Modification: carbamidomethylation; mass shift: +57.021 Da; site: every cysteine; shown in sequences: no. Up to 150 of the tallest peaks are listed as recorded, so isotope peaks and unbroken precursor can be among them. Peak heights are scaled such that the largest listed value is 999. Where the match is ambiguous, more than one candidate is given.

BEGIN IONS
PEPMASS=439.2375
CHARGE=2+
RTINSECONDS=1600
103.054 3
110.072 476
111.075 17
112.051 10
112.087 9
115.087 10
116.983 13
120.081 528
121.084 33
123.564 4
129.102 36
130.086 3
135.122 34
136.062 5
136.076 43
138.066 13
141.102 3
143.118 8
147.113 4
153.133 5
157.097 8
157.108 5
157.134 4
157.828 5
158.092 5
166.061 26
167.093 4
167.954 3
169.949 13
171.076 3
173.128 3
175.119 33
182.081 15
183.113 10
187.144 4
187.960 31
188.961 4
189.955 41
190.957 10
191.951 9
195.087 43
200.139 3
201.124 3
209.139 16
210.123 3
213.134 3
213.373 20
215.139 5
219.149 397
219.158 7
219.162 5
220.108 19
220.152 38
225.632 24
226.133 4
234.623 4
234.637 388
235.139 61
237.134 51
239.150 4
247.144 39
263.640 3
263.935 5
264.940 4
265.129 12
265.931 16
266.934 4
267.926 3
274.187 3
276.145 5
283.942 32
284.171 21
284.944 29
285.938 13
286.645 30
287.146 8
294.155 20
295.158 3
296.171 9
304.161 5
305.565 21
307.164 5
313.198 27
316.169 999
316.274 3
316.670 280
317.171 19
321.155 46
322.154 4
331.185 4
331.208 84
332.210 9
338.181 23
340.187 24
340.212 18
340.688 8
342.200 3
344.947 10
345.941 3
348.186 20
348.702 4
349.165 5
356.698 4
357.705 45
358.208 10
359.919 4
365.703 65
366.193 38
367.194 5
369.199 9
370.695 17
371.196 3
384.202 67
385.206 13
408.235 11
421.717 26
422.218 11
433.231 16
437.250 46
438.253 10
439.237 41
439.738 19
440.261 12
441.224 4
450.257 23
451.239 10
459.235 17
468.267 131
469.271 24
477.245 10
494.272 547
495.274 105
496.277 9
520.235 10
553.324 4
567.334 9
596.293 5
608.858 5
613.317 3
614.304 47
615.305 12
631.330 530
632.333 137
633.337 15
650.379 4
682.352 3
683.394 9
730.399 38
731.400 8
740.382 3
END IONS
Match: FVHGVRY [99%]
Modified residues: none | Calculated monoisotopic mass: 876.4606 Da | Explained intensity: 74% | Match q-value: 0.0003 | Protein: Fibronectin (Fn1, P11276) | Protein positions: 579-585 | Protein's organism: Mus musculus | Termini: one end was not made by the enzyme
Peak labels: y5++ 316.169 | y4+ 494.272 | y5+ 631.330 | imm. F 120.081 | imm. H 110.072 | a2+ 219.149 | y5++ iso1 316.670 | y5+ iso1 632.333 | y4+ iso1 495.274 | b3+ 384.202 | y6++ 365.703 | internal VH 237.134 | y5-NH3+ 614.304 | y3+ 437.250 | y2-NH3+ 321.155 | internal HG 195.087 | imm. Y 136.076 | precursor++ 439.237 | b2+ 247.144 | b3-H2O+ 366.193 | y6+ 730.399 | internal GV-CO 129.102 | imm. F iso1 121.084 | internal GVR 313.198 | b6-NH3++ 340.187 | internal HGVR 450.257 | y2+ 338.181 | internal VHG 294.155 | y5++ iso2 317.171 | precursor++ iso1 439.738 | imm. H iso1 111.075 | internal VH-CO 209.139 | y5+ iso2 633.337 | y1+ 182.081 | b3+ iso1 385.206 | y5-NH3+ iso1 615.305 | y3+ iso1 438.253 | y4-NH3+ 477.245 | y4+ iso2 496.277 | imm. R-NH3 112.087 | internal GV 157.097 | y6+ iso1 731.400 | b6-NH3++ iso1 340.688 | b3-H2O+ iso1 367.194 | b4+ 441.224 | b6++ 348.702 | internal HG-CO 167.093 | internal VHG iso1 295.158

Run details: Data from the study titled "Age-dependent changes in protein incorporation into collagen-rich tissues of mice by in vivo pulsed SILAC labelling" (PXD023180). organism=Mus musculus. Male mice were fed a heavy-lysine SILAC diet for 3-week pulses at different ages (weaning to 7 weeks, with or without a 3-week light chase; 12–15 weeks; 42–45 weeks). The study measured new protein incorporation into cartilage, bone, skin and plasma to follow proteome turnover during skeletal growth and ageing. The sample: treatment: pulsed SILAC heavy lysine diet. Digestion protease: trypsin. The spectra were recorded with HCD fragmentation.